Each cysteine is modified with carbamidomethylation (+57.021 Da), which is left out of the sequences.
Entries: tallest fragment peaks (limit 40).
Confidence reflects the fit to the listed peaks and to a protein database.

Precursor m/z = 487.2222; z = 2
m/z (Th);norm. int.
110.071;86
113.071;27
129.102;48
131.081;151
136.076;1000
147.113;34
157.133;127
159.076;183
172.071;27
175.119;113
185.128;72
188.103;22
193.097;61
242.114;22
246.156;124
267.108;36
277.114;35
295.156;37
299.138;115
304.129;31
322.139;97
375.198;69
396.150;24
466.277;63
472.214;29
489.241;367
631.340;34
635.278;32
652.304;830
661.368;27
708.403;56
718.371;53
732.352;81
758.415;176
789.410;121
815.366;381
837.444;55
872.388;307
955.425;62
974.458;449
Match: TGYYNEAR
Assignment confidence: very strong, 99%
Competing matches: nothing close
Modified residues: none
Formula: C42H60N12O15
Monoisotopic mass: 972.4301 Da
Precursor mass error: -0.3 ppm
Bond coverage: 7 of 7
Fragment assignments:
131.081,a2
136.076,imm. Y
159.076,b2
175.119,y1
246.156,y2
304.129,b3-H2O
322.139,b3
375.198,y3
472.214,y4-NH3
489.241,y4
635.278,y5-NH3
652.304,y5
815.366,y6
872.388,y7

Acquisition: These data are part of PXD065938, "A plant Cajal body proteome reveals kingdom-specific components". Sample species: Nicotiana benthamiana. The sample: material: leaf nuclear fractions and isolated Cajal bodies; extract: fluorescence-activated sorted nuclei and particles, crosslink reversed; method: label-free, Orbitrap Exploris 480, top20 HCD; pooled peak list. Cleavage enzyme: trypsin. Where isotope peaks gave a fragment's charge, it was converted to its singly charged m/z.